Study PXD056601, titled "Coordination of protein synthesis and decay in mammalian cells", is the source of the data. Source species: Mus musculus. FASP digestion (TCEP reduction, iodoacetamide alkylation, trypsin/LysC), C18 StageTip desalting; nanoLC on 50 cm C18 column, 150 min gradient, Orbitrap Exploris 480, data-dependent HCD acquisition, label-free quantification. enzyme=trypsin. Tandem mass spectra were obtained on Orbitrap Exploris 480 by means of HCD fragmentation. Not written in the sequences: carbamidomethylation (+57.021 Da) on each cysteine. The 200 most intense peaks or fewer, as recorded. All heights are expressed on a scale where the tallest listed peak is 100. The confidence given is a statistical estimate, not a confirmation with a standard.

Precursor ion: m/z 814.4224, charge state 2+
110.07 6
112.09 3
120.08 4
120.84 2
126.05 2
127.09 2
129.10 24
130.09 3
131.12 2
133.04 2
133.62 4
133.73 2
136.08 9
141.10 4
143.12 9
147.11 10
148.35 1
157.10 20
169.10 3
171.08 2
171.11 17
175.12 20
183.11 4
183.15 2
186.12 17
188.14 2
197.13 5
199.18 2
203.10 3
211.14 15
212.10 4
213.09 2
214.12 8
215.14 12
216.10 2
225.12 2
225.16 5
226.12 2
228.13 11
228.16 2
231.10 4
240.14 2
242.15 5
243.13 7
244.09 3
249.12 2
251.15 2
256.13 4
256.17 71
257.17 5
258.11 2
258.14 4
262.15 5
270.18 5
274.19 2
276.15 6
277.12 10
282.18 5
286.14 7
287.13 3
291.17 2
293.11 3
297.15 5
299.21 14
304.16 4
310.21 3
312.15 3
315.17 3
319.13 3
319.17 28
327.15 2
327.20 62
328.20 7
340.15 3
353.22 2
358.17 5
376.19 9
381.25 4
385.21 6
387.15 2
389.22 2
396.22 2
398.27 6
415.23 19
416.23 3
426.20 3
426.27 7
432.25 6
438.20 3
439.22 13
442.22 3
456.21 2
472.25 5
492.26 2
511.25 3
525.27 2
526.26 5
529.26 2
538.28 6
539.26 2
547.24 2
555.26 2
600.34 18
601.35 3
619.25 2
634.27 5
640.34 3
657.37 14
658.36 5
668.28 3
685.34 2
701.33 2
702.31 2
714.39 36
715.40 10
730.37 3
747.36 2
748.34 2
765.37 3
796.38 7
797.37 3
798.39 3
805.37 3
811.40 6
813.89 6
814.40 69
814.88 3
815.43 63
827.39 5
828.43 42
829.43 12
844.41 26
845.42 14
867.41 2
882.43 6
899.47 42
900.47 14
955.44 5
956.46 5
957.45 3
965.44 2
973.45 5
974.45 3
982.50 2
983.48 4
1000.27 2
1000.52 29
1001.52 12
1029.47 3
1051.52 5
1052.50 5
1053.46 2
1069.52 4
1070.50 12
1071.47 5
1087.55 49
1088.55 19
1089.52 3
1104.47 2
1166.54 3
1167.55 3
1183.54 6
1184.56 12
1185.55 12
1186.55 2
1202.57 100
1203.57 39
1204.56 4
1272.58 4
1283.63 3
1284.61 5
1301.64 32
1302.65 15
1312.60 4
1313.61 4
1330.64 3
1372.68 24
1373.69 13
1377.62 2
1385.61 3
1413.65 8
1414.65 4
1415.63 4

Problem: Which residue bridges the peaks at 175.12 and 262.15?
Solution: The gap comes to 87.03. The residue that fits is serine (S), residue mass 87.03.

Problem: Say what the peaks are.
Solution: 112.09 (imm(R-17)), 129.10 (a2), 141.10 (internal PA-28), 143.12 (internal VA-28), 157.10 (b2), 169.10 (internal PA), 171.11 (internal VA), 175.12 (y1), 212.10 (internal GGP), 240.14 (internal LGS-18), 242.15 (internal ALG), 256.17 (b3), 257.17 (b3 M+1), 258.14 (internal LGS), 262.15 (y2), 270.18 (internal VVA), 282.18 (internal PAL), 286.14 (internal AVD), 287.13 (internal TAN), 299.21 (a4), 319.17 (y3), 327.20 (b4), 328.20 (b4 M+1), 385.21 (internal VAVD), 398.27 (a5), 415.23 (y4-17), 426.27 (b5), 432.25 (y4), 600.34 (y6), 601.35 (y6 M+1), 640.34 (y7-17), 657.37 (y7), 714.39 (y8), 715.40 (y8 M+1), 811.40 (y9-17), 828.43 (y9), 829.43 (y9 M+1), 882.43 (y10-17), 899.47 (y10), 900.47 (y10 M+1), 982.50 (y11-18), 983.48 (y11-17), 1000.52 (y11), 1001.52 (y11 M+1), 1087.55 (y12), 1088.55 (y12 M+1), 1184.56 (y13-18), 1185.55 (y13-17), 1186.55 (y13-17 M+1), 1202.57 (y13), 1203.57 (y13 M+1), 1283.63 (y14-18), 1284.61 (y14-17), 1301.64 (y14), 1302.65 (y14 M+1), 1372.68 (y15), 1373.69 (y15 M+1)

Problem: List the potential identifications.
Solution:
1. GVVAVDSTANGGPALGSR (0.99)

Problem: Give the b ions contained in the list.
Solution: b2, b3, b4 and b5.

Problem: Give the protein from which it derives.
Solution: Amino acid transporter (Slc1a5, Q5U647), residues 12 to 29.